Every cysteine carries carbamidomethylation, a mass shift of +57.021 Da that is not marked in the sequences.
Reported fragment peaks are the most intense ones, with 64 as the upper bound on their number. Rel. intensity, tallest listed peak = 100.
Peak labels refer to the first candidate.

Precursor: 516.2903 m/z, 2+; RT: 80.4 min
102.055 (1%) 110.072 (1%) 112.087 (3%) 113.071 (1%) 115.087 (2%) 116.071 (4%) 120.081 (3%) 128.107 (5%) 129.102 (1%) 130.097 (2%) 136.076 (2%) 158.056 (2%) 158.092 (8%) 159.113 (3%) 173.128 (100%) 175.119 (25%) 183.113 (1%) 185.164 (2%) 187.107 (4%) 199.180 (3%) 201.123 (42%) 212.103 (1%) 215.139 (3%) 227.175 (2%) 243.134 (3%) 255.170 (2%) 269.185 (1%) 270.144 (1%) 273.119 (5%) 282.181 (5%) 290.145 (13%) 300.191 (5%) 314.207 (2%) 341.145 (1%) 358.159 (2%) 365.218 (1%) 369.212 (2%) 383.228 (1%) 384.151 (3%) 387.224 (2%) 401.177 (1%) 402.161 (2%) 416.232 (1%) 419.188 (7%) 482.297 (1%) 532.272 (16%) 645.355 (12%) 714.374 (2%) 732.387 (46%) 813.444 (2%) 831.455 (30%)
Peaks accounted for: imm(E) 102.055; imm(R-17) 112.087; y1-17 158.092; internal VS-28 159.113; a2 173.128; y1 175.119; b2-18 183.113; internal VS 187.107; internal LL-28 199.180; b2 201.123; internal LE-28 215.139; internal LL 227.175; internal LE 243.134; y2-17 273.119; b3-18 282.181; y2 290.145; b3 300.191; internal SLL 314.207; internal LED 358.159; b4-18 369.212; b4 387.224; y3-18 401.177; y3-17 402.161; y7^2+ 416.232; y3 419.188; b5-18 482.297; y4 532.272; y5 645.355; y6-18 714.374; y6 732.387; y7-18 813.444; y7 831.455
Proposed peptides:
1. SLVSLLEDR, confident
PTMs: none; Elemental formula: C44H78N12O16; Calculated monoisotopic mass: 1030.5659 Da; Precursor mass error: +0.2 ppm; Cleavages seen: 7 of 8; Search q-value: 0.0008; Protein match: Api5-prov protein, putative (Bm10134, A0A0H5S7N7); Position in protein: 66-74; Organism: Brugia malayi; Termini: one end was not made by the enzyme; Order not fixed by the main ion series: S1-L2

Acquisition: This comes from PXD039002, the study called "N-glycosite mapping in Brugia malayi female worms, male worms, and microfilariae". The sample comes from Brugia malayi. Enzyme: trypsin. Acquired on Q Exactive with HCD.